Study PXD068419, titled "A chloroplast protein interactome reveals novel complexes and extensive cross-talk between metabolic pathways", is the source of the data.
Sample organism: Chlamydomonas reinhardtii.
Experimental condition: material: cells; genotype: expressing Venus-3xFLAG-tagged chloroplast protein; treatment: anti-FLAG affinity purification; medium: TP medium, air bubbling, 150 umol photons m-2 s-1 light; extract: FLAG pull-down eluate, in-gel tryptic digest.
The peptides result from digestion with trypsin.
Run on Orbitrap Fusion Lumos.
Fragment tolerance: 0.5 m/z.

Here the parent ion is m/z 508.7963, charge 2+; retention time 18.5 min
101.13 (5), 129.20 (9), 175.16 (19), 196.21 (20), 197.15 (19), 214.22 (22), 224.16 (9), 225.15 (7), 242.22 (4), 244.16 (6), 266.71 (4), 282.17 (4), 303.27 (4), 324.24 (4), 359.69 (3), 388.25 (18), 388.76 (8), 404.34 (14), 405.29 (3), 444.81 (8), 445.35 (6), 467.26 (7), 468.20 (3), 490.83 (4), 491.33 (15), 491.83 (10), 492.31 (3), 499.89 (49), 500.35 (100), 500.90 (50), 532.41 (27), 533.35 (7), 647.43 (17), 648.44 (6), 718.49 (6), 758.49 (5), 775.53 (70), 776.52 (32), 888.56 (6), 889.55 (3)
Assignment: QLGADKTKR
Certainty: 99%
Other possibilities: none found
Precursor error: +0.6 ppm | Protein match: Ocp3 (OCP3, B0F9V8) | Species: Chlamydomonas reinhardtii | Precursor neutral mass: 1015.578 Da
Assignments:
| m/z | ion |
|---|---|
| 775.53 | y7 |
| 499.89 | prec-H2O²⁺ |
| 776.52 | y7+i |
| 532.41 | y4 |
| 214.22 | a2 |
| 175.16 | y1 |
| 388.25 | y7²⁺ |
| 647.43 | y5 |
| 404.34 | y3 |
| 224.16 | b2-H2O |
| 444.81 | y8²⁺ |
| 467.26 | b5-H2O |
| 533.35 | y4+i |
| 648.44 | y5+i |
| 718.49 | y6 |
| 888.56 | y8 |
| 758.49 | y7-NH3 |
| 101.13 | a1 |
| 324.24 | y5²⁺ |
| 303.27 | y2 |
| 242.22 | b2 |
| 282.17 | b3-NH3 |
| 266.71 | y4²⁺ |
| 359.69 | y6²⁺ |
| 405.29 | y3+i |
| 889.55 | y8+i |